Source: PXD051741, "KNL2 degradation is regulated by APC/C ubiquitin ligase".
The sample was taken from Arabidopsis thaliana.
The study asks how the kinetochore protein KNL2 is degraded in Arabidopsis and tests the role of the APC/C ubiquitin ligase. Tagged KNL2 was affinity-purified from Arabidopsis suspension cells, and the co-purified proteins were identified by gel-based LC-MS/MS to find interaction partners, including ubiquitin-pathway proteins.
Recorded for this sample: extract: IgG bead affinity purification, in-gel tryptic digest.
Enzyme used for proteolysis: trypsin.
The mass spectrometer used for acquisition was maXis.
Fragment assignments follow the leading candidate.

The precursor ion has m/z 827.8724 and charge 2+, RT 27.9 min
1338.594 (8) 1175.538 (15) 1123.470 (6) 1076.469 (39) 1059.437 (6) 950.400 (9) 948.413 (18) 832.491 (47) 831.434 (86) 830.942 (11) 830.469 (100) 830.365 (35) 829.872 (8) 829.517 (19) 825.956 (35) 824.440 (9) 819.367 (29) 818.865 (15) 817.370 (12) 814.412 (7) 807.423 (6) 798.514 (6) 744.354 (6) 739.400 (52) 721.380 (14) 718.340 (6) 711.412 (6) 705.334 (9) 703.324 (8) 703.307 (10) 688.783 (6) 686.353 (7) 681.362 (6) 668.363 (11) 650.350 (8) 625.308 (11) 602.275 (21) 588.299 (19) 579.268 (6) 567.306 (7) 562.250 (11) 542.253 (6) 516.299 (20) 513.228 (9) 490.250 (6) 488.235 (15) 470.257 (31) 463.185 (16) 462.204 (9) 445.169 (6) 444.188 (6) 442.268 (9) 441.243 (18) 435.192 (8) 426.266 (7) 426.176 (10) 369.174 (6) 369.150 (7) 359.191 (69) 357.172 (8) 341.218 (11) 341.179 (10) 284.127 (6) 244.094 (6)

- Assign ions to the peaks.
  588.299,y6
703.324,y7
817.370,y8
948.413,y9
1076.469,y10
1175.538,y11
1338.594,y12
1059.437,y10-NH3
462.204,b4-H2O
463.185,b4-NH3
562.250,b5-NH3
818.865,precursor-H2O++
819.367,precursor-NH3++

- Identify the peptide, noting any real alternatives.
  QSTYVQMNDPSAGEK (confidence 0.99)